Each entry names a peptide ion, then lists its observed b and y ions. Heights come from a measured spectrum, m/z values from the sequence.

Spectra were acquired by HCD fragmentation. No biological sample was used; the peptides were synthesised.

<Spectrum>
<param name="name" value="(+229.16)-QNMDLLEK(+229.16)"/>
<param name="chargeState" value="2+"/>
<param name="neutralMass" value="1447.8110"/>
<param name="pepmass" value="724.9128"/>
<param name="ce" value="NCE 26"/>
<mz>358.229 376.276 472.272 505.318 603.312 618.402 718.339 731.486 831.423 846.513 944.507 1073.550 1091.597</mz>
<height>200 599 170 200 120 270 999 949 190 210 330 420 450</height>
<annotation>"b1" "y1" "b2" "y2" "b3" "y3" "b4" "y4" "b5" "y5" "b6" "b7" "y7"</annotation>
</Spectrum>

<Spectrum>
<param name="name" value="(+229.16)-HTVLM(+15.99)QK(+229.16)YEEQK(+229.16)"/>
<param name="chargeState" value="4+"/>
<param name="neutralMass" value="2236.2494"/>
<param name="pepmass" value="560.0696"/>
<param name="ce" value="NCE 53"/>
<mz>184.118 234.642 284.176 340.718 367.229 376.276 468.277 504.334 567.345 633.377 680.429 762.419 925.483</mz>
<height>240 180 70 30 999 440 799 170 380 110 110 50 20</height>
<annotation>"b1++" "b2++" "b3++" "b4++" "b1" "y1" "b2" "y2" "b3" "y3" "b4" "y4" "y5"</annotation>
</Spectrum>

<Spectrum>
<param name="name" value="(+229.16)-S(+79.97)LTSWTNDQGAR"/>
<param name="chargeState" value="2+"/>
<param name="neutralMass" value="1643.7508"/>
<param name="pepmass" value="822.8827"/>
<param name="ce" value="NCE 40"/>
<mz>175.119 246.156 303.178 397.169 431.236 546.263 660.306 761.354 947.433 1034.465 1248.597</mz>
<height>410 50 100 160 999 70 50 90 60 90 60</height>
<annotation>"y1" "y2" "y3" "b1" "y4" "y5" "y6" "y7" "y8" "y9" "y11"</annotation>
</Spectrum>

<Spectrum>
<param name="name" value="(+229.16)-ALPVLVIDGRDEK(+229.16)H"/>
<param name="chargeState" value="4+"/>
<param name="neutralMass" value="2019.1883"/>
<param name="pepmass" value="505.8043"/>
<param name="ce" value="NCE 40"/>
<mz>156.077 301.207 414.291 485.767 511.344 599.823 610.413 649.357 705.899 723.497 755.433</mz>
<height>10 210 999 40 70 170 280 230 170 40 40</height>
<annotation>"y1" "b1" "b2" "y6++" "b3" "y8++" "b4" "y9++" "y10++" "b5" "y11++"</annotation>
</Spectrum>

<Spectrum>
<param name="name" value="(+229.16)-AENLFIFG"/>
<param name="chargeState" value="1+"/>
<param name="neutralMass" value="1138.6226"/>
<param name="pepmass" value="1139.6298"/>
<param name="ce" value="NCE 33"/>
<mz>223.108 301.207 430.250 544.293 657.377 804.445 917.529 1064.598</mz>
<height>20 270 450 929 999 959 260 10</height>
<annotation>"y2" "b1" "b2" "b3" "b4" "b5" "b6" "b7"</annotation>
</Spectrum>

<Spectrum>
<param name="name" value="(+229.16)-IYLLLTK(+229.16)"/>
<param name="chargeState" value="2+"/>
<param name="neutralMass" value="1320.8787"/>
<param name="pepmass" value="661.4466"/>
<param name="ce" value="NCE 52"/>
<mz>343.254 376.276 477.323 506.318 590.407 619.402 703.492 732.486 816.576</mz>
<height>999 260 180 629 90 270 30 70 20</height>
<annotation>"b1" "y1" "y2" "b2" "y3" "b3" "y4" "b4" "y5"</annotation>
</Spectrum>

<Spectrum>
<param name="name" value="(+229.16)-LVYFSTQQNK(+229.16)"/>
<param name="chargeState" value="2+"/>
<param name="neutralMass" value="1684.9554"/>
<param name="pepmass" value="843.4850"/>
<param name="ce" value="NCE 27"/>
<mz>343.254 376.276 442.323 490.319 605.386 618.377 746.436 752.454 839.486 934.516 1068.593 1081.584 1196.651 1244.647 1310.694 1343.716</mz>
<height>949 789 999 210 679 370 250 490 190 480 230 460 120 669 120 360</height>
<annotation>"b1" "y1" "b2" "y2" "b3" "y3" "y4" "b4" "b5" "y6" "b7" "y7" "b8" "y8" "b9" "y9"</annotation>
</Spectrum>

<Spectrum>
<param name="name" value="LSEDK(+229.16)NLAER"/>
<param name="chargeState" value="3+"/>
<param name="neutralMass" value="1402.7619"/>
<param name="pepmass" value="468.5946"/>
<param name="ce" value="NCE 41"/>
<mz>175.119 201.123 304.162 375.199 458.750 480.295 488.283 537.809 602.326 645.846 802.451 916.494</mz>
<height>999 160 160 490 30 390 240 240 559 589 180 60</height>
<annotation>"y1" "b2" "y2" "y3" "b6++" "y6++" "y4" "y7++" "y5" "y9++" "b5" "b6"</annotation>
</Spectrum>

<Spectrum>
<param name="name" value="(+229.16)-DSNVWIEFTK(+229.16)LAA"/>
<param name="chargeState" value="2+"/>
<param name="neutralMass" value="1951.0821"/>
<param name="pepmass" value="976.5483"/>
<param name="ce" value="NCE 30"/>
<mz>345.197 432.229 546.272 631.434 645.341 732.482 831.420 839.964 879.550 896.506 932.024 944.504 1008.593 1073.547 1121.677 1220.615 1307.756 1321.663 1607.899</mz>
<height>230 80 220 110 440 120 300 669 190 899 999 250 290 160 160 50 240 30 60</height>
<annotation>"b1" "b2" "b3" "y4" "b4" "y5" "b5" "b10++" "y6" "b11++" "b12++" "b6" "y7" "b7" "y8" "b8" "y9" "b9" "y12"</annotation>
</Spectrum>

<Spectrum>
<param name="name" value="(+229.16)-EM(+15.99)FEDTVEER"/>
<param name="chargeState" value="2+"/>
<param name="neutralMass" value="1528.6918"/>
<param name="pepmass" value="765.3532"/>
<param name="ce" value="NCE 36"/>
<mz>175.119 304.162 359.213 433.204 506.248 532.273 633.320 653.317 748.347 782.359 877.390 897.386 998.434 1024.458 1097.502 1171.494 1226.545 1355.587</mz>
<height>579 969 420 50 40 80 999 30 160 70 80 180 130 170 70 20 110 40</height>
<annotation>"y1" "y2" "b1" "y3" "b2" "y4" "y5" "b3" "y6" "b4" "y7" "b5" "b6" "y8" "b7" "y9" "b8" "b9"</annotation>
</Spectrum>

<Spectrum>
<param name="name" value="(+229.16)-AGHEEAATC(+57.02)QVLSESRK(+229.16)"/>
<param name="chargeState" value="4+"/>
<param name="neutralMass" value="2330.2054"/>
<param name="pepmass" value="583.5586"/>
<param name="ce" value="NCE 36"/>
<mz>248.147 301.207 310.208 312.669 358.229 376.276 377.190 412.709 418.245 448.227 474.787 495.288 524.322 588.351 624.330 668.366 718.890 753.373 754.409 789.927 824.410 835.484 854.448 895.447 918.970 948.568</mz>
<height>470 40 120 649 200 190 999 789 80 190 180 460 280 370 140 589 689 120 559 539 100 60 250 70 70 80</height>
<annotation>"b3++" "b1" "y3++" "b4++" "b2" "y1" "b5++" "b6++" "y5++" "b7++" "y6++" "b3" "y7++" "y8++" "b4" "y9++" "y10++" "b5" "y11++" "y12++" "b6" "y5" "y13++" "b7" "y14++" "y6"</annotation>
</Spectrum>

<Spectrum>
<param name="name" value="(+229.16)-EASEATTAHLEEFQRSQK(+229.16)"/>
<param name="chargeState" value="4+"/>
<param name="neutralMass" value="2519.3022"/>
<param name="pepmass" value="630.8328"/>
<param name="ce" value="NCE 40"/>
<mz>359.213 376.276 430.250 438.267 504.334 510.946 511.801 517.282 534.625 564.280 568.307 576.322 591.366 625.669 640.843 646.325 685.344 697.385 717.362 749.865 765.915 801.433 818.409 851.957 919.457 990.494 1151.637 1280.680 1393.764</mz>
<height>170 719 180 30 100 180 200 230 30 100 30 300 260 60 679 819 100 999 519 50 430 290 260 150 210 250 60 70 40</height>
<annotation>"b1" "y1" "b2" "y5++" "y2" "y10+++" "y6++" "b3" "y11+++" "b9++" "y12+++" "y7++" "y3" "y14+++" "y8++" "b4" "b11++" "y9++" "b5" "b12++" "y10++" "y11++" "b6" "y12++" "b7" "b8" "y7" "y8" "y9"</annotation>
</Spectrum>

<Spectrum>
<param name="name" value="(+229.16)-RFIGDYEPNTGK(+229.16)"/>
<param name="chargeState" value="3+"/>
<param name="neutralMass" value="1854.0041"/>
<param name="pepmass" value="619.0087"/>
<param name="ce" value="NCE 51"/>
<mz>193.639 267.173 267.676 323.716 352.226 376.276 386.271 409.740 433.297 533.340 534.345 555.793 646.424 648.388 661.341 703.445 745.441 818.472 981.536</mz>
<height>220 80 20 20 80 230 210 999 470 90 280 10 20 200 80 120 80 529 30</height>
<annotation>"b1++" "b2++" "y3++" "b3++" "b4++" "y1" "b1" "b5++" "y2" "b2" "y3" "b7++" "b3" "y4" "b9++" "b4" "y5" "b5" "b6"</annotation>
</Spectrum>